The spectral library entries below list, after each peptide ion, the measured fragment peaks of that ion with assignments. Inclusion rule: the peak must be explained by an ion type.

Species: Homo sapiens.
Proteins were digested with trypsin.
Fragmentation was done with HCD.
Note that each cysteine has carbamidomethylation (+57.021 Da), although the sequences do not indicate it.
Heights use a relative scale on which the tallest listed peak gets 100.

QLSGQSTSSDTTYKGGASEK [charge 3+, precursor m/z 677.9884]
101.0716 17 a1
117.0664 4 internal-SG-CO
129.0664 6 internal-GA
129.1026 19 y1-H2O
130.0865 7 y1-NH3
136.0759 7 imm. Y
145.0611 13 internal-SG
147.1130 15 y1
186.0873 6 internal-GQ
214.1551 63 a2
224.1394 12 b2-H2O
225.1230 10 b2-NH3
242.1495 21 b2
258.1459 4 y2-H2O
273.1194 20 internal-SGQ
276.1554 4 y2
311.1719 3 b3-H2O
312.1552 14 b3-NH3
329.1818 6 b3
338.6854 3 y7^2
360.1516 5 internal-SGQS
363.1874 7 y3
368.1930 3 b4-H2O
369.1773 9 b4-NH3
386.2040 12 b4
470.7416 5 y9^2
491.2473 3 y5
496.2518 5 b5-H2O
497.2357 5 b5-NH3
512.2581 4 y10-H2O^2
521.2645 16 y10^2
530.2581 5 y6-H2O
548.2692 27 y6
578.7776 4 y11^2
584.2708 3 b6-NH3
622.2941 14 y12^2
656.8045 3 y13-H2O^2
657.3087 4 y13-H2O^2 M+1
665.8099 31 y13^2
666.3129 45 y13^2 M+1
671.9840 100 precursor-H2O^3
676.3632 15 y7
707.3282 4 y14-H2O^2
707.8300 4 y14-H2O^2 M+1
716.3350 38 y14^2
750.8449 10 y15-H2O^2
759.8505 73 y15^2
814.8738 5 y16-H2O^2
815.3686 18 y16-NH3^2
823.8771 7 y16^2
839.4266 17 y8
843.8811 5 y17-NH3^2
844.3766 6 y17-NH3^2 M+1
852.3913 21 y17^2
886.9025 9 y18-H2O^2
887.3969 11 y18-NH3^2
895.9075 55 y18^2
940.4772 11 y9
952.4458 7 y19^2
973.4265 11 b10-H2O
1041.5214 11 y10
1156.5461 5 y11
1175.5160 4 b12-H2O
1243.5802 10 y12
1330.6152 12 y13
1338.5836 6 b13-H2O
1431.6610 3 y14
1518.6897 5 y15
Match confidence: 99%

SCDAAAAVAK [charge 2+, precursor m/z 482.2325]
129.1027 55 y1-H2O
130.0868 18 y1-NH3
133.0434 8 imm. C(cam)
147.1131 37 y1
200.1398 7 y2-H2O
201.1234 7 y2-NH3
218.1504 26 y2
220.0750 31 a2
242.1504 9 internal-AAV
248.0704 47 b2
258.1086 11 internal-DAA
285.1567 10 internal-AAAA
317.2188 19 y3
329.1458 12 internal-DAAA
363.0975 26 b3
388.2560 13 y4
438.7178 10 y9^2
459.2945 25 y5
530.3315 45 y6
601.3687 51 y7
716.3950 100 y8
Match confidence: 99%

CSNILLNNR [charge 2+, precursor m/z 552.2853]
112.0874 6 imm. R-NH3
133.0434 33 a1
175.1190 19 y1
220.0749 23 a2
230.0600 9 b2-H2O
248.0697 35 b2
344.1023 16 b3-H2O
345.0864 7 b3-NH3
362.1130 42 b3
403.2055 31 y3
447.2019 15 a4
475.1970 19 b4
499.2619 8 y4-NH3
516.2898 70 y4
588.2833 7 b5
629.3745 100 y5
742.4565 34 y6
856.4992 46 y7
943.5327 15 y8
Match confidence: 99%

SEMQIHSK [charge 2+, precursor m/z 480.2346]
104.0532 20 imm. M
110.0717 24 imm. H
129.1028 71 y1-H2O
130.0866 23 y1-NH3
147.1130 44 y1
189.0871 100 a2
217.0822 80 b2
234.1445 37 y2
353.1936 17 y3-H2O
371.2050 39 y3
372.1968 25 y6^2
428.2052 92 y7-NH3^2
471.2304 48 precursor-H2O^2
484.2882 37 y4
594.3361 13 y5-H2O
612.3478 25 y5
743.3879 98 y6
Match confidence: 99%